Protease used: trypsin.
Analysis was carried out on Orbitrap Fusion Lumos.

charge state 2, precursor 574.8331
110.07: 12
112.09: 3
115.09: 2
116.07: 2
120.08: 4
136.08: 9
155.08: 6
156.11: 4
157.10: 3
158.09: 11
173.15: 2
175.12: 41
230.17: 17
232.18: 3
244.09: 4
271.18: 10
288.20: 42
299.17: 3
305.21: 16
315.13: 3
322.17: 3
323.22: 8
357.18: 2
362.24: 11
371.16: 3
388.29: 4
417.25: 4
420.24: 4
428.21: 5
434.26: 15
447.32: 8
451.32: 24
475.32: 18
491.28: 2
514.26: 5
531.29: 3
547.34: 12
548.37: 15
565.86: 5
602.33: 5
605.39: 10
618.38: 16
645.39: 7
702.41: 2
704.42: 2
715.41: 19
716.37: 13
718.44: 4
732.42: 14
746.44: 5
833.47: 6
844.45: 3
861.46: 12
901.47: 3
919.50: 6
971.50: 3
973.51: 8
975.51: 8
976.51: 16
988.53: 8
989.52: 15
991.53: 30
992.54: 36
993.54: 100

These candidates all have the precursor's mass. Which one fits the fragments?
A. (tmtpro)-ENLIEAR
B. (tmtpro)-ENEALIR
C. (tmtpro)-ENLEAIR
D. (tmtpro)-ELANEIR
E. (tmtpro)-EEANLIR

D
Per candidate, the matched b and y ions number 3 for A, 5 for B, 5 for C, 11 for D and 5 for E.

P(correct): 0.90
Runners-up: (tmtpro)-ELANELR (0.05)
What each peak is (top candidate): R-17 immonium at 112.09; y1-17 at 158.09; y1 at 175.12; y2-17 at 271.18; y2 at 288.20; internal LAN at 299.17; tag ion at 305.21; internal ANE at 315.13; internal NEI at 357.18; y3 at 417.25; internal LANE at 428.21; b1 at 434.26; y4-17 at 514.26; y4 at 531.29; b2 at 547.34; y5 at 602.33; b3 at 618.38; a4 at 704.42; y6 at 715.41; b4 at 732.42; a5 at 833.47; b5 at 861.46